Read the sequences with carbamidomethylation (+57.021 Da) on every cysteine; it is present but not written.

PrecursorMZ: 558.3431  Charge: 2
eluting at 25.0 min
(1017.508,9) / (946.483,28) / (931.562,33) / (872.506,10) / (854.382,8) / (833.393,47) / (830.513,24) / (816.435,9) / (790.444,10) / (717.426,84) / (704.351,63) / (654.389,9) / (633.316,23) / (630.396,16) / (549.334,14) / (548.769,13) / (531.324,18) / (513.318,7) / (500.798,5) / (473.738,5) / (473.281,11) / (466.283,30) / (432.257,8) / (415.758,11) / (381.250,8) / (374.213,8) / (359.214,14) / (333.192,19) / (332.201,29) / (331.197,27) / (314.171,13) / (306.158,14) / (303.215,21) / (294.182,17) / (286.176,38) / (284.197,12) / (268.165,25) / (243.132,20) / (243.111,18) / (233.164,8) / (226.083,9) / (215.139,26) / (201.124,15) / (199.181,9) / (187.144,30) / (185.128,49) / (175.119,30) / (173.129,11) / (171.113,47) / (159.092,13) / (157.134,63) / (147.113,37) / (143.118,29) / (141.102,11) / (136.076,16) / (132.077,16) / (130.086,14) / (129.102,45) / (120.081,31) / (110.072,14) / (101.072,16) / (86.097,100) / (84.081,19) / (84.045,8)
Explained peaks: [(84.045, "immonium E-H2O"), (84.081, "immonium K-NH3"), (86.097, "immonium L/I"), (157.134, "a2"), (173.129, "internal-IS-CO"), (175.119, "y1"), (185.128, "b2"), (187.144, "internal-LT-CO"), (201.124, "internal-IS"), (215.139, "internal-LT"), (268.165, "b3-H2O"), (286.176, "b3"), (303.215, "y2"), (359.214, "y6^2"), (381.250, "b4-H2O"), (415.758, "y7^2"), (432.257, "y3"), (466.283, "y8^2"), (513.318, "y4-H2O"), (531.324, "y4"), (549.334, "precursor-H2O^2"), (630.396, "y5"), (717.426, "y6"), (830.513, "y7"), (931.562, "y8")]
Best match: ALTISVVEKR
Conf.: 99%
Elemental formula: C49H90N14O15
Share of listed intensity explained: 49%
Backbone bonds with an ion: 8 of 9
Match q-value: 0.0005

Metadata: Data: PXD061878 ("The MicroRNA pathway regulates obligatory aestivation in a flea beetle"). Sample species: Psylliodes chrysocephalus. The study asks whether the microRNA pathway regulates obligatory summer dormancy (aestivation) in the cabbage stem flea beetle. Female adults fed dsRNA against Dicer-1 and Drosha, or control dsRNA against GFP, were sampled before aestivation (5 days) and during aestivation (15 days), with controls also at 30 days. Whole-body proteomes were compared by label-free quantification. Whole bodies of four females pooled, urea/thiourea extraction, chloroform/methanol precipitation, trypsin digestion in RapiGest, C18 StageTip cleanup; nano-LC reversed phase on Q Exactive HF, data-dependent top-10 HCD, label-free quantification in MaxQuant. Conditions of this sample: material: whole body, adult females (pool of 4). Digestion of the proteins employed trypsin. Fragmentation by HCD.